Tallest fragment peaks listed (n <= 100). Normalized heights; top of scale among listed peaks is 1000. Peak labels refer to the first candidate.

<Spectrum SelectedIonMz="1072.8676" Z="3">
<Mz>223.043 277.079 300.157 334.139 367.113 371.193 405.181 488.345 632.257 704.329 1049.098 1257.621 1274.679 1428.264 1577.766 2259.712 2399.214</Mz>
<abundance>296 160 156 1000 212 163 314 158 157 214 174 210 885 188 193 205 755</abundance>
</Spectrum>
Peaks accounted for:
* 300.16 = int DAL
* 334.14 = b3
* 371.19 = int ADAL
* 405.18 = b4
* 704.33 = b7
* 1274.68 = y11
* 1577.77 = y14
Sequence: FADALDAIPLNLAENAGMDPIDTMTELRAK, 0.60
Neutral mass: 3215.581 Da

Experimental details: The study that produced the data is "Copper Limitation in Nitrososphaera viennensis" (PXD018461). Sampled organism(s): Nitrososphaera viennensis EN76. Sample details: strain: EN76; material: cells; treatment: copper limitation (TETA chelator); time: 13 days; extract: TRIzol protein extract. Proteins were cut into peptides with trypsin. The data come from Q Exactive Plus. Note that fragments of known charge are reported as if singly charged.